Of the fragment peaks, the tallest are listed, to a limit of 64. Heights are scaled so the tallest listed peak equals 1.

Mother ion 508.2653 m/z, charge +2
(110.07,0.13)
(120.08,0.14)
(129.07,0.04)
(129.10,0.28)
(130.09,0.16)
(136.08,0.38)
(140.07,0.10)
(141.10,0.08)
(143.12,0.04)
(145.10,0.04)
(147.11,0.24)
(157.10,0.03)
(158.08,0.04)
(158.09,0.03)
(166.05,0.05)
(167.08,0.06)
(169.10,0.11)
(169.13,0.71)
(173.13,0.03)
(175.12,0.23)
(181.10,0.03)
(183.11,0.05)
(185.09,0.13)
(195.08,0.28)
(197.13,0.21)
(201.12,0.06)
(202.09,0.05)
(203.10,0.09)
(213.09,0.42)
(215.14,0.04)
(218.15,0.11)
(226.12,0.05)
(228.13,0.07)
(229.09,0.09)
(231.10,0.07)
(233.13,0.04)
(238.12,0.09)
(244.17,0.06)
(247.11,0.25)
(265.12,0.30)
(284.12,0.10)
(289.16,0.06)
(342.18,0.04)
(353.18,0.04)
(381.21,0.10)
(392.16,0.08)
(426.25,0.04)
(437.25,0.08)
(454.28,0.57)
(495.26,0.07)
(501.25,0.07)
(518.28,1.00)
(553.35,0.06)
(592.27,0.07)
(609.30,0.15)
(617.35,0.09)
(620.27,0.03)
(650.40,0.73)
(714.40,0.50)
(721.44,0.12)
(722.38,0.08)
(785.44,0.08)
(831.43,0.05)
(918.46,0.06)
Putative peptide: ETAPVPM(ox)VR
Estimated confidence: 0.99
PTMs: oxidation on M7 | Elemental formula: C43H74N12O14S | Monoisotopic mass: 1014.5168 Da | Error: -0.8 ppm | Intensity explained: 43% | Cleavages seen: 5 of 8 | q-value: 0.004 | Residues the ladder does not order: E1-T2, P6-V8
Fragment ions: 175.12 [y1], 518.28 [y4], 617.35 [y5], 714.40 [y6], 785.44 [y7], 231.10 [b2], 158.09 [y1-NH3], 454.28 [y4-CH4SO], 501.25 [y4-NH3], 553.35 [y5-CH4SO], 650.40 [y6-CH4SO], 721.44 [y7-CH4SO], 213.09 [b2-H2O], 284.12 [b3-H2O], 203.10 [a2]

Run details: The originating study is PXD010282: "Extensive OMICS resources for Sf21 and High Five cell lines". The study's record names Spodoptera frugiperda and Trichoplusia ni. Conditions of this sample: strain: Sf21; material: cells; extract: tryptic peptides, high pH reversed-phase prefractionated; method: MaxQuant Andromeda peak list, HCD FTMS. The protease here was trypsin. Multiply charged fragments may be listed at their singly charged m/z, since the data were charge-deconvoluted.